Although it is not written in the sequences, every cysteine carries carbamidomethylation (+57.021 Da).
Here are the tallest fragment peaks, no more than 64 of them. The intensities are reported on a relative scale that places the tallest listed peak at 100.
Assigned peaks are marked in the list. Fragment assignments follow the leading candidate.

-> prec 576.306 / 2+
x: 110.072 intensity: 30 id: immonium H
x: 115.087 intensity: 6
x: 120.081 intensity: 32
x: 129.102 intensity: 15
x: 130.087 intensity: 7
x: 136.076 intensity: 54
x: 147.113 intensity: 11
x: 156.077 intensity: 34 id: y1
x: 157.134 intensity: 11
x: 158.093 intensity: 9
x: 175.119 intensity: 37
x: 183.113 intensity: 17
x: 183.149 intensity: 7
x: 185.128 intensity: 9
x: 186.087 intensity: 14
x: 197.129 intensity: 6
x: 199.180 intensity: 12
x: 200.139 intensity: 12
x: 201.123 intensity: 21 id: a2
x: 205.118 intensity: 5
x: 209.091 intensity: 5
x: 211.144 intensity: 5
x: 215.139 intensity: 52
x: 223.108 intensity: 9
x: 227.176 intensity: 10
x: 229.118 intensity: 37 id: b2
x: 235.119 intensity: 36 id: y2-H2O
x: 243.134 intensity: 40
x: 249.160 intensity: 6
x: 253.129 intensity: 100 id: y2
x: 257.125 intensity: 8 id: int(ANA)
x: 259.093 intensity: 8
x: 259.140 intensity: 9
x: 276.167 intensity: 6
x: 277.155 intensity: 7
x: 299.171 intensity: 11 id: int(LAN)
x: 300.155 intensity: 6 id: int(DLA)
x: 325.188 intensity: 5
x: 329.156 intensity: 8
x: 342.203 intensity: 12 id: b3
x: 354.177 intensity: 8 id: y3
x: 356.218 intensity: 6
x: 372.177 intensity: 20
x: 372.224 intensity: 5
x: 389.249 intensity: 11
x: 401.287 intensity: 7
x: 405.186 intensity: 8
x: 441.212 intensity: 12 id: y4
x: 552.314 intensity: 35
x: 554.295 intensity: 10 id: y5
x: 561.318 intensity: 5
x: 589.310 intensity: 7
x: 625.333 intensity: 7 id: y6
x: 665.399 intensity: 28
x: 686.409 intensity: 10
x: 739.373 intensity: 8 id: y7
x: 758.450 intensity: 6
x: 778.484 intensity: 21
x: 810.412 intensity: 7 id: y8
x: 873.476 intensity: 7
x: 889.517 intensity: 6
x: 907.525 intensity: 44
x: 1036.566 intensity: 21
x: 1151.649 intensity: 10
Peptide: LDLANALSTPH
Reliability: confident
Modifications: none
Molecular formula: C50H82N14O17
Calculated monoisotopic mass: 1150.5982 Da
From protein: NAD-dependent protein deacetylase sirtuin-2-like (LOC118275571, A0A2H1VNG0)
Location: 385-395
Taxon: Spodoptera frugiperda
Neutral mass: 1150.597 Da

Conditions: The study covers Spodoptera frugiperda and Trichoplusia ni. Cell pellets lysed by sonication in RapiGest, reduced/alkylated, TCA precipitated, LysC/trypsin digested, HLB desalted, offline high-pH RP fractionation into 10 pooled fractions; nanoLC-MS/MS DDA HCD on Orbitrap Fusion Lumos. Experimental condition: strain: Sf21; material: cells; extract: tryptic peptides, high pH reversed-phase prefractionated; method: MaxQuant Andromeda peak list, HCD FTMS. The digestion used trypsin. The software merged each recognised isotope cluster into one peak at charge 1.